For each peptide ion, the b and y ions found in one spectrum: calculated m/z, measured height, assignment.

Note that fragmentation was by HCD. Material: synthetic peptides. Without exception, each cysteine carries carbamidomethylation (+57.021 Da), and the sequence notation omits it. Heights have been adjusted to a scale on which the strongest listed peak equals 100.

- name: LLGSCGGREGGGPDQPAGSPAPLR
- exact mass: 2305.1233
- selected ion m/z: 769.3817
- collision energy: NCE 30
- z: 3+
"175.119","5" "y(1)"
"227.175","29" "b(2)"
"277.176","2" "y(5)^2"
"284.197","7" "b(3)"
"371.229","4" "b(4)"
"385.256","5" "y(3)"
"433.248","34" "y(9)^2"
"456.293","3" "y(4)"
"531.260","1" "b(5)"
"551.259","1" "b(12)^2"
"553.346","39" "y(5)"
"603.317","1" "y(12)^2"
"631.828","2" "y(13)^2"
"640.378","8" "y(6)"
"657.299","7" "b(14)^2"
"697.399","41" "y(7)"
"721.328","10" "b(15)^2"
"768.436","21" "y(8)"
"801.404","2" "b(8)"
"859.932","4" "y(18)^2"
"865.489","100" "y(9)"
"888.443","15" "y(19)^2"
"930.446","3" "b(9)"
"968.458","13" "y(20)^2"
"987.468","2" "b(10)"
"993.548","13" "y(10)"
"1011.974","11" "y(21)^2"
"1040.485","81" "y(22)^2"
"1044.489","4" "b(11)"
"1097.027","6" "y(23)^2"
"1101.511","9" "b(12)"
"1108.575","2" "y(11)"
"1313.590","14" "b(14)"
"1441.649","14" "b(15)"

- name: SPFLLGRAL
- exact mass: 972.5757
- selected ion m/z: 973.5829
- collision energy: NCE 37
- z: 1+
"185.092","25" "b(2)"
"332.160","100" "b(3)"
"359.240","5" "y(3)"
"416.262","8" "y(4)"
"445.245","49" "b(4)"
"529.346","7" "y(5)"
"558.329","6" "b(5)"
"642.430","5" "y(6)"
"771.451","17" "b(7)"
"842.488","8" "b(8)"
"886.551","5" "y(8)"

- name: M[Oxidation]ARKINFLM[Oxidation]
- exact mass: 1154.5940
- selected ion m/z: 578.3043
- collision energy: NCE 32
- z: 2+
"166.053","100" "y(1)"
"279.137","41" "y(2)"
"365.705","5" "b(6)^2"
"426.206","8" "y(3)"
"439.239","16" "b(7)^2"
"495.781","32" "b(8)^2"
"503.276","5" "b(4)"
"504.787","5" "y(8)^2"
"616.360","20" "b(5)"
"730.403","25" "b(6)"
"781.428","4" "y(6)"
"877.471","21" "b(7)"
"990.555","22" "b(8)"

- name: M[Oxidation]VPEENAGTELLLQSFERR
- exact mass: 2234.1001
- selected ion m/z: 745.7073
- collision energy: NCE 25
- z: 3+
"175.119","1" "y(1)"
"247.111","15" "b(2)"
"331.220","1" "y(2)"
"344.164","1" "b(3)"
"473.206","1" "b(4)"
"581.341","1" "y(9)^2"
"602.249","1" "b(5)"
"696.386","1" "y(11)^2"
"724.896","2" "y(12)^2"
"760.415","1" "y(13)^2"
"817.436","3" "y(14)^2"
"881.958","5" "y(15)^2"
"935.506","1" "y(7)"
"946.479","3" "y(16)^2"
"995.005","100" "y(17)^2"
"1044.540","1" "y(18)^2"
"1161.674","1" "y(9)"
"1187.525","1" "b(11)"